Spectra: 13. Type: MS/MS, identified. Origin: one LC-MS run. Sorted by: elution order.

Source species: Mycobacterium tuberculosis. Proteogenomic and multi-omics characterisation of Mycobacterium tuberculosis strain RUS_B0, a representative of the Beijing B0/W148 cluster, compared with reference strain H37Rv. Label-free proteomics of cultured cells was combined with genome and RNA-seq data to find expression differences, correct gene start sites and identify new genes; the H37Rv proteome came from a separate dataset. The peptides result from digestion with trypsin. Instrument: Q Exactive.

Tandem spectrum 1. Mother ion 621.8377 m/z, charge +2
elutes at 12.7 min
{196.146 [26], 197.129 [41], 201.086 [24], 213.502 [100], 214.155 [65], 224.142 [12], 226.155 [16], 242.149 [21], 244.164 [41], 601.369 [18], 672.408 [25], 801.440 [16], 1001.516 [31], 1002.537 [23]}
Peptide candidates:
1) QIAEEAGTAKPK - 0.90
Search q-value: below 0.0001
Assignments:
{196.146 [26] <?>, 197.129 [41] <?>, 201.086 [24] <internal-AE>, 213.502 [100] <?>, 214.155 [65] <a2>, 224.142 [12] <b2-18>, 226.155 [16] <y2-18>, 242.149 [21] <b2>, 244.164 [41] <y2>, 601.369 [18] <y6>, 672.408 [25] <y7>, 801.440 [16] <y8>, 1001.516 [31] <y10>, 1002.537 [23] <?>}

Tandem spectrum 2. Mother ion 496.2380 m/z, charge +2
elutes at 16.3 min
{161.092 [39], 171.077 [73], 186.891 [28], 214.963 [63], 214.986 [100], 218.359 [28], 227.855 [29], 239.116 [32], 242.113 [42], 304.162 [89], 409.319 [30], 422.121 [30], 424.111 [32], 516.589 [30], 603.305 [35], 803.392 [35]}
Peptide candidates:
1) STAELADER - 0.90
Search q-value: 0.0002; Organism: Mycobacterium tuberculosis
Assignments:
{161.092 [39] <a2>, 171.077 [73] <b2-18>, 186.891 [28] <?>, 214.963 [63] <?>, 214.986 [100] <?>, 218.359 [28] <?>, 227.855 [29] <?>, 239.116 [32] <?>, 242.113 [42] <b3-18>, 304.162 [89] <y2>, 409.319 [30] <?>, 422.121 [30] <?>, 424.111 [32] <?>, 516.589 [30] <?>, 603.305 [35] <y5>, 803.392 [35] <y7>}

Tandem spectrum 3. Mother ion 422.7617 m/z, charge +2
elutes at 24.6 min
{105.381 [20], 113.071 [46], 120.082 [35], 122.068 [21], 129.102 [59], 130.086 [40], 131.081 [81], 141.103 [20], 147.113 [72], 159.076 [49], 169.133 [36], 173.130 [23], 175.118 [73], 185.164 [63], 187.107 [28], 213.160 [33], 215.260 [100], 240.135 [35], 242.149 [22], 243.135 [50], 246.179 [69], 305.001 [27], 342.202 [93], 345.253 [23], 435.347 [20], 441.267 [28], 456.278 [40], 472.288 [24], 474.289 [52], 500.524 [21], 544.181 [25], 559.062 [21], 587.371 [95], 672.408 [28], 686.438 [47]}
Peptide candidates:
1) GTVIEVVK - 0.99
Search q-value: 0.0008; Organism: Mycobacterium tuberculosis
Assignments:
{105.381 [20] <?>, 113.071 [46] <?>, 120.082 [35] <?>, 122.068 [21] <?>, 129.102 [59] <y1-18>, 130.086 [40] <y1-17>, 131.081 [81] <a2>, 141.103 [20] <?>, 147.113 [72] <y1>, 159.076 [49] <b2>, 169.133 [36] <?>, 173.130 [23] <?>, 175.118 [73] <?>, 185.164 [63] <?>, 187.107 [28] <?>, 213.160 [33] <?>, 215.260 [100] <?>, 240.135 [35] <b3-18>, 242.149 [22] <?>, 243.135 [50] <?>, 246.179 [69] <y2>, 305.001 [27] <?>, 342.202 [93] <internal-VIE>, 345.253 [23] <y3>, 435.347 [20] <?>, 441.267 [28] <internal-VIEV>, 456.278 [40] <y4-18>, 472.288 [24] <?>, 474.289 [52] <y4>, 500.524 [21] <?>, 544.181 [25] <?>, 559.062 [21] <?>, 587.371 [95] <y5>, 672.408 [28] <?>, 686.438 [47] <y6>}

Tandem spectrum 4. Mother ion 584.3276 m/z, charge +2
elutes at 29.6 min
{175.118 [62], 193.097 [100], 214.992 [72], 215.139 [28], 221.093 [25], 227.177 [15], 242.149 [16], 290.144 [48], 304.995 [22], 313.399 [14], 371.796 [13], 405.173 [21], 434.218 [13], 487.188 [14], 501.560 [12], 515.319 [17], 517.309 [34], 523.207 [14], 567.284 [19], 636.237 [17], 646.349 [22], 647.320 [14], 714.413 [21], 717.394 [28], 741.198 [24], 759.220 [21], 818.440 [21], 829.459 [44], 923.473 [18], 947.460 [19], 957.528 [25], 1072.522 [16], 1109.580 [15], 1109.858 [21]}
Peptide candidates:
1) IPQDAQLQVR - 0.90
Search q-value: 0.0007; Organism: Mycobacterium tuberculosis
Assignments:
{175.118 [62] <y1>, 193.097 [100] <?>, 214.992 [72] <?>, 215.139 [28] <?>, 221.093 [25] <?>, 227.177 [15] <?>, 242.149 [16] <?>, 290.144 [48] <?>, 304.995 [22] <?>, 313.399 [14] <?>, 371.796 [13] <?>, 405.173 [21] <?>, 434.218 [13] <?>, 487.188 [14] <?>, 501.560 [12] <?>, 515.319 [17] <?>, 517.309 [34] <?>, 523.207 [14] <?>, 567.284 [19] <?>, 636.237 [17] <?>, 646.349 [22] <?>, 647.320 [14] <?>, 714.413 [21] <y6>, 717.394 [28] <?>, 741.198 [24] <?>, 759.220 [21] <?>, 818.440 [21] <?>, 829.459 [44] <y7>, 923.473 [18] <?>, 947.460 [19] <?>, 957.528 [25] <y8>, 1072.522 [16] <?>, 1109.580 [15] <?>, 1109.858 [21] <?>}

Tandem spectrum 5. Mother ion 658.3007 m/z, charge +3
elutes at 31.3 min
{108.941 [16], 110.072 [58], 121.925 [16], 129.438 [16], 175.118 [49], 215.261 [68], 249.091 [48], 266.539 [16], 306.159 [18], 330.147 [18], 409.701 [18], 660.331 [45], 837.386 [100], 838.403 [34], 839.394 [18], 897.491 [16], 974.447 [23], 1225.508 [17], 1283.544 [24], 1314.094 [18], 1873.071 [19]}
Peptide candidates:
1) M[Oxidation]TVQSSVSYHPYEMAAR - 0.90
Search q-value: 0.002; Organism: Mycobacterium tuberculosis
Assignments:
{108.941 [16] <?>, 110.072 [58] <immonium H>, 121.925 [16] <?>, 129.438 [16] <?>, 175.118 [49] <y1>, 215.261 [68] <?>, 249.091 [48] <b2>, 266.539 [16] <?>, 306.159 [18] <?>, 330.147 [18] <b3-18>, 409.701 [18] <?>, 660.331 [45] <?>, 837.386 [100] <y7>, 838.403 [34] <?>, 839.394 [18] <?>, 897.491 [16] <?>, 974.447 [23] <y8>, 1225.508 [17] <?>, 1283.544 [24] <?>, 1314.094 [18] <?>, 1873.071 [19] <?>}

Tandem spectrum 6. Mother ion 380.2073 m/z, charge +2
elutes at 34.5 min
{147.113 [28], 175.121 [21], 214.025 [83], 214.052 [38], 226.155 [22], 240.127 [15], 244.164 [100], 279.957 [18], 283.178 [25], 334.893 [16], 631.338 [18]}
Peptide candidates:
1) MPLSSPK - 0.90
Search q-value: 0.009; Organism: Mycobacterium tuberculosis
Assignments:
{147.113 [28] <y1>, 175.121 [21] <?>, 214.025 [83] <?>, 214.052 [38] <?>, 226.155 [22] <y2-18>, 240.127 [15] <?>, 244.164 [100] <y2>, 279.957 [18] <?>, 283.178 [25] <?>, 334.893 [16] <?>, 631.338 [18] <?>}

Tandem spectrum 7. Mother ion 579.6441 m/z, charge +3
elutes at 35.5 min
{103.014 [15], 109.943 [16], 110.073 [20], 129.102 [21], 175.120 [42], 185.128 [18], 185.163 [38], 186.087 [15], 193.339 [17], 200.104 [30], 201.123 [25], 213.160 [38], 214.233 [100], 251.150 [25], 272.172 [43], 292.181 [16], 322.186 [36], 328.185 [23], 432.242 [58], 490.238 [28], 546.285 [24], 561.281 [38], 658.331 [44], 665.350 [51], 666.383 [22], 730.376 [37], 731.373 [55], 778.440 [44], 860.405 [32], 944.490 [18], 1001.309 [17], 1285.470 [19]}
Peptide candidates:
1) IHAITELVEGQNPSTK - 0.99
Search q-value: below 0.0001; Organism: Mycobacterium tuberculosis
Assignments:
{103.014 [15] <?>, 109.943 [16] <?>, 110.073 [20] <immonium H>, 129.102 [21] <y1-18>, 175.120 [42] <?>, 185.128 [18] <?>, 185.163 [38] <?>, 186.087 [15] <?>, 193.339 [17] <?>, 200.104 [30] <?>, 201.123 [25] <?>, 213.160 [38] <?>, 214.233 [100] <?>, 251.150 [25] <b2>, 272.172 [43] <?>, 292.181 [16] <?>, 322.186 [36] <b3>, 328.185 [23] <?>, 432.242 [58] <y4>, 490.238 [28] <?>, 546.285 [24] <y5>, 561.281 [38] <?>, 658.331 [44] <?>, 665.350 [51] <b6>, 666.383 [22] <?>, 730.376 [37] <?>, 731.373 [55] <?>, 778.440 [44] <b7>, 860.405 [32] <y8>, 944.490 [18] <?>, 1001.309 [17] <?>, 1285.470 [19] <?>}

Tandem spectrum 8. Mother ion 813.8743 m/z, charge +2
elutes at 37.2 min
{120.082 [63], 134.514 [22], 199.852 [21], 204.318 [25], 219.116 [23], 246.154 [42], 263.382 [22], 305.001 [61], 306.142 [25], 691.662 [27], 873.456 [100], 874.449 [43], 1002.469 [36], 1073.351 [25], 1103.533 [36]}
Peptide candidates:
1) SAFSMTEPAVASSDAR - 0.90
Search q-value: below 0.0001; Organism: Mycobacterium tuberculosis
Assignments:
{120.082 [63] <immonium F>, 134.514 [22] <?>, 199.852 [21] <?>, 204.318 [25] <?>, 219.116 [23] <?>, 246.154 [42] <y2>, 263.382 [22] <?>, 305.001 [61] <?>, 306.142 [25] <b3>, 691.662 [27] <?>, 873.456 [100] <y9>, 874.449 [43] <?>, 1002.469 [36] <y10>, 1073.351 [25] <?>, 1103.533 [36] <y11>}

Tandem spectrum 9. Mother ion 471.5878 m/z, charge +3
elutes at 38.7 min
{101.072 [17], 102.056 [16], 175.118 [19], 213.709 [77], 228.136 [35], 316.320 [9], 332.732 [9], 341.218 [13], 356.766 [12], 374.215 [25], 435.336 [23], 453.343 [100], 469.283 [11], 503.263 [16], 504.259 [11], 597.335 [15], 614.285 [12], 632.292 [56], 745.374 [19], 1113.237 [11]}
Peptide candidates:
1) VQIQQAIEEAQR - 0.99
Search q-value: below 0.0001; Organism: Mycobacterium tuberculosis
Assignments:
{101.072 [17] <immonium Q>, 102.056 [16] <immonium E>, 175.118 [19] <y1>, 213.709 [77] <?>, 228.136 [35] <b2>, 316.320 [9] <?>, 332.732 [9] <?>, 341.218 [13] <b3>, 356.766 [12] <?>, 374.215 [25] <y3>, 435.336 [23] <?>, 453.343 [100] <?>, 469.283 [11] <b4>, 503.263 [16] <y4>, 504.259 [11] <?>, 597.335 [15] <b5>, 614.285 [12] <y5-18>, 632.292 [56] <y5>, 745.374 [19] <y6>, 1113.237 [11] <?>}

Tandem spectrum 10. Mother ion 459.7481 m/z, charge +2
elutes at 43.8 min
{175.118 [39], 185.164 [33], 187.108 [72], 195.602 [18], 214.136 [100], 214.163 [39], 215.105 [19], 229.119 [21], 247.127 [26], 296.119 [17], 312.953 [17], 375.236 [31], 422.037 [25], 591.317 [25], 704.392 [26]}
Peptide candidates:
1) DVLTDLSR - 0.99
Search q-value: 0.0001; Organism: Mycobacterium tuberculosis
Assignments:
{175.118 [39] <y1>, 185.164 [33] <?>, 187.108 [72] <a2>, 195.602 [18] <?>, 214.136 [100] <?>, 214.163 [39] <?>, 215.105 [19] <b2>, 229.119 [21] <internal-DL>, 247.127 [26] <?>, 296.119 [17] <?>, 312.953 [17] <?>, 375.236 [31] <y3>, 422.037 [25] <?>, 591.317 [25] <y5>, 704.392 [26] <y6>}

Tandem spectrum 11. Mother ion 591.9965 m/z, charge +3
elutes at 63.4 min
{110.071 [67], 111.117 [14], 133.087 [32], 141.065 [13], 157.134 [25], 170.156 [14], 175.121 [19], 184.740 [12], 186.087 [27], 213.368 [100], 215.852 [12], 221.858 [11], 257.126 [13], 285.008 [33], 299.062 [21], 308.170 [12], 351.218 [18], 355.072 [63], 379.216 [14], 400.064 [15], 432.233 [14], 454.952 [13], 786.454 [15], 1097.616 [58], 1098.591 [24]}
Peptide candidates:
1) GGALAGIHPVDLGALAWR - 0.90
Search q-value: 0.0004; Organism: Mycobacterium tuberculosis
Assignments:
{110.071 [67] <immonium H>, 111.117 [14] <?>, 133.087 [32] <?>, 141.065 [13] <?>, 157.134 [25] <?>, 170.156 [14] <?>, 175.121 [19] <y1>, 184.740 [12] <?>, 186.087 [27] <b3>, 213.368 [100] <?>, 215.852 [12] <?>, 221.858 [11] <?>, 257.126 [13] <?>, 285.008 [33] <?>, 299.062 [21] <?>, 308.170 [12] <internal-GIH>, 351.218 [18] <?>, 355.072 [63] <?>, 379.216 [14] <?>, 400.064 [15] <?>, 432.233 [14] <y3>, 454.952 [13] <?>, 786.454 [15] <y7>, 1097.616 [58] <y10>, 1098.591 [24] <?>}

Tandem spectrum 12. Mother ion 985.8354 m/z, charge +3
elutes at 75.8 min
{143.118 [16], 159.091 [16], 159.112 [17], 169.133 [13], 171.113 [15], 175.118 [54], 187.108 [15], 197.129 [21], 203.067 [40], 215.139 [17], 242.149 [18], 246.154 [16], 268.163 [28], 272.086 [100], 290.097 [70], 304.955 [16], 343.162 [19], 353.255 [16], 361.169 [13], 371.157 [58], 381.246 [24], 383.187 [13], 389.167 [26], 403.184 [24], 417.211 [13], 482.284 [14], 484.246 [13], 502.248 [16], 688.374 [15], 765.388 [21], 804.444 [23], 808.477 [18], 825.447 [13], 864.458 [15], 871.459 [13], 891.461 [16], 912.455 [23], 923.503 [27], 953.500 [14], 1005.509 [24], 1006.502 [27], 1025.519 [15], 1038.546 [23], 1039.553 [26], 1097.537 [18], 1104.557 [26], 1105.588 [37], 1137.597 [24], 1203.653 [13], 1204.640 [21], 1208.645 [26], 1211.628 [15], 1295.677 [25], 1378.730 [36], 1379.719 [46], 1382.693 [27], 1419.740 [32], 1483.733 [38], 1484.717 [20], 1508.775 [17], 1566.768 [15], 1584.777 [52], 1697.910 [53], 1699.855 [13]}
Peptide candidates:
1) SDSVLSDSSPVAILTTSSAVDDVVQHVAR - 0.99
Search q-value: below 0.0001; Organism: Mycobacterium tuberculosis
Assignments:
{143.118 [16] <internal-VA-28>, 159.091 [16] <?>, 159.112 [17] <internal-SV-28>, 169.133 [13] <internal-PV-28>, 171.113 [15] <internal-VA>, 175.118 [54] <y1>, 187.108 [15] <internal-SV>, 197.129 [21] <internal-PV>, 203.067 [40] <b2>, 215.139 [17] <internal-LT>, 242.149 [18] <?>, 246.154 [16] <y2>, 268.163 [28] <internal-PVA>, 272.086 [100] <b3-18>, 290.097 [70] <b3>, 304.955 [16] <?>, 343.162 [19] <?>, 353.255 [16] <?>, 361.169 [13] <a4>, 371.157 [58] <b4-18>, 381.246 [24] <internal-PVAI>, 383.187 [13] <?>, 389.167 [26] <b4>, 403.184 [24] <internal-LSDS>, 417.211 [13] <?>, 482.284 [14] <y4>, 484.246 [13] <b5-18>, 502.248 [16] <b5>, 688.374 [15] <?>, 765.388 [21] <?>, 804.444 [23] <?>, 808.477 [18] <y7>, 825.447 [13] <?>, 864.458 [15] <?>, 871.459 [13] <?>, 891.461 [16] <?>, 912.455 [23] <?>, 923.503 [27] <y8>, 953.500 [14] <?>, 1005.509 [24] <?>, 1006.502 [27] <?>, 1025.519 [15] <?>, 1038.546 [23] <y9>, 1039.553 [26] <y20^2>, 1097.537 [18] <?>, 1104.557 [26] <?>, 1105.588 [37] <?>, 1137.597 [24] <y10>, 1203.653 [13] <?>, 1204.640 [21] <?>, 1208.645 [26] <y11>, 1211.628 [15] <?>, 1295.677 [25] <y12>, 1378.730 [36] <?>, 1379.719 [46] <?>, 1382.693 [27] <y13>, 1419.740 [32] <?>, 1483.733 [38] <y14>, 1484.717 [20] <?>, 1508.775 [17] <?>, 1566.768 [15] <y15-18>, 1584.777 [52] <y15>, 1697.910 [53] <y16>, 1699.855 [13] <?>}

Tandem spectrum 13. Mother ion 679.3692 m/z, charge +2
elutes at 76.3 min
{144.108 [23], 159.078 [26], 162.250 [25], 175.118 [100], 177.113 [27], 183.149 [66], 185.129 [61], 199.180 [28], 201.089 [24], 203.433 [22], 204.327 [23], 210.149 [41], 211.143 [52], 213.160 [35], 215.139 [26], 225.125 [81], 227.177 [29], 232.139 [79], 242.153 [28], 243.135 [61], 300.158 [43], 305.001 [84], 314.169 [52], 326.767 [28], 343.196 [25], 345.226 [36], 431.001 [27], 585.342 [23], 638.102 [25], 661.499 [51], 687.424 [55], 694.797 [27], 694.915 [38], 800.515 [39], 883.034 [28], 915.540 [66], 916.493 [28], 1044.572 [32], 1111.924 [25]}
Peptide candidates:
1) [Acetyl]-SIAEDITQLIGR - 0.99
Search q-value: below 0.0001; Organism: Mycobacterium tuberculosis
Assignments:
{144.108 [23] <?>, 159.078 [26] <?>, 162.250 [25] <?>, 175.118 [100] <y1>, 177.113 [27] <?>, 183.149 [66] <?>, 185.129 [61] <?>, 199.180 [28] <?>, 201.089 [24] <?>, 203.433 [22] <?>, 204.327 [23] <?>, 210.149 [41] <?>, 211.143 [52] <?>, 213.160 [35] <?>, 215.139 [26] <a2>, 225.125 [81] <b2-18>, 227.177 [29] <?>, 232.139 [79] <y2>, 242.153 [28] <?>, 243.135 [61] <b2>, 300.158 [43] <?>, 305.001 [84] <?>, 314.169 [52] <b3>, 326.767 [28] <?>, 343.196 [25] <internal-ITQ>, 345.226 [36] <y3>, 431.001 [27] <?>, 585.342 [23] <?>, 638.102 [25] <?>, 661.499 [51] <?>, 687.424 [55] <y6>, 694.797 [27] <?>, 694.915 [38] <?>, 800.515 [39] <?>, 883.034 [28] <?>, 915.540 [66] <y8>, 916.493 [28] <?>, 1044.572 [32] <y9>, 1111.924 [25] <?>}